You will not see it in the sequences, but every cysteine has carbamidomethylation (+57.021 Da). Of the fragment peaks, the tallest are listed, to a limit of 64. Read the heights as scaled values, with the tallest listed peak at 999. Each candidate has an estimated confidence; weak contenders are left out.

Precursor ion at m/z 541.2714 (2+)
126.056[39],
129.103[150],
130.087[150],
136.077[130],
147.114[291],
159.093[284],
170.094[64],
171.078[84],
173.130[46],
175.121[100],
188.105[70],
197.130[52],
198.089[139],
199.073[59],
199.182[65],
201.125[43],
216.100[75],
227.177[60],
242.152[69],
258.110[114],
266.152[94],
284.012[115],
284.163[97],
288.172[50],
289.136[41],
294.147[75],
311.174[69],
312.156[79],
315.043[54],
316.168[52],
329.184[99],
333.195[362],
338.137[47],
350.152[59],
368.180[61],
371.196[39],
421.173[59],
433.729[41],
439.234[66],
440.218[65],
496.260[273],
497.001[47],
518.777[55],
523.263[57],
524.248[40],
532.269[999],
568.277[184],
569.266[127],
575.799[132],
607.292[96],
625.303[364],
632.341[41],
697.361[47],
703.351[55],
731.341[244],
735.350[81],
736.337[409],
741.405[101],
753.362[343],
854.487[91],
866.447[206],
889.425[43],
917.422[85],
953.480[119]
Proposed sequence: QSIQEYWK
Estimated confidence: 99%
Mods: none
Molecular formula: C50H72N12O15
Calculated monoisotopic mass: 1080.5240 Da
Precursor mass error: +3.9 ppm
Intensity explained: 78%
Source protein: Calcium uptake protein 2, mitochondrial (MICU2, Q8IYU8)
Location: 405-412
Protein's organism: Homo sapiens
Stretches of unproven order: none
Matched peaks: 147.114 y1; 333.195 y2; 496.260 y3; 625.303 y4; 753.362 y5; 866.447 y6; 433.729 y6^2+; 953.480 y7; 216.100 b2; 329.184 b3; 129.103 y1-H2O; 130.087 y1-NH3; 316.168 y2-NH3; 607.292 y4-H2O; 735.350 y5-H2O; 736.337 y5-NH3; 368.180 y5-H2O^2+; 198.089 b2-H2O; 199.073 b2-NH3; 311.174 b3-H2O; 312.156 b3-NH3; 439.234 b4-H2O; 440.218 b4-NH3; 568.277 b5-H2O; 569.266 b5-NH3; 731.341 b6-H2O; 917.422 b7-H2O; 188.105 a2; 532.269 precursor-H2O^2+; 173.130 int SI-CO; 201.125 int SI; 242.152 int IQ; 258.110 int QE; 350.152 int YW; 371.196 int IQE; 421.173 int QEY; 136.077 immonium Y; 159.093 immonium W

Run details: Sampled organism(s): Homo sapiens. The technique used to fragment the peptides was HCD.